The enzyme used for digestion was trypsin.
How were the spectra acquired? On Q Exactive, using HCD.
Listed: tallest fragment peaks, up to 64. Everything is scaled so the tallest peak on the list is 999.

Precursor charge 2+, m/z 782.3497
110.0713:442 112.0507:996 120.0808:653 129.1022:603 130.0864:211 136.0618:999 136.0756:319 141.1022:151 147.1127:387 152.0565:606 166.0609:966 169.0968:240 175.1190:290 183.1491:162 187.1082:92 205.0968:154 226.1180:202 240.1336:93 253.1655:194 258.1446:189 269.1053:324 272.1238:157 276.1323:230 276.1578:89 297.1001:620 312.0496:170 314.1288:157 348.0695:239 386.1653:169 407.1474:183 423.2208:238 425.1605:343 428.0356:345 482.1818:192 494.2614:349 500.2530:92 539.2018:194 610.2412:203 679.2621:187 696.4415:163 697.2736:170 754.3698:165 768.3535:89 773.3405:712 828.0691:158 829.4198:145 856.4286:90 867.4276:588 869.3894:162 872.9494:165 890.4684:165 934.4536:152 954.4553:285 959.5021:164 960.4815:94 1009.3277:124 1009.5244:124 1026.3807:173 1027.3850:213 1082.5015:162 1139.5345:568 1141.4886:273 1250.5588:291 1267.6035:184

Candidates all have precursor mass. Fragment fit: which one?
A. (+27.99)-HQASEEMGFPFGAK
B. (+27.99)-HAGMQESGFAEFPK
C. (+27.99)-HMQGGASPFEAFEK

C - (+27.99)-HMQGGASPFEAFEK.

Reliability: highly likely
Fragment matches: y1+ at 147.1127 | y2+ at 276.1578 | y3+ at 423.2208 | y4+ at 494.2614 | y7+ at 867.4276 | y8+ at 954.4553 | y10+ at 1082.5015 | y11+ at 1139.5345 | y12+ at 1267.6035 | b1+ at 166.0609 | b2+ at 297.1001 | b3+ at 425.1605 | b4+ at 482.1818 | b5+ at 539.2018 | b6+ at 610.2412 | b7+ at 697.2736 | b11+ at 1141.4886 | y1-H2O+ at 129.1022 | y1-NH3+ at 130.0864 | y2-H2O+ at 258.1446 | y12-NH3+ at 1250.5588 | b3-H2O+ at 407.1474 | b7-H2O+ at 679.2621 | a2+ at 269.1053 | p-H2O++ at 773.3405 | immonium H at 110.0713 | immonium F at 120.0808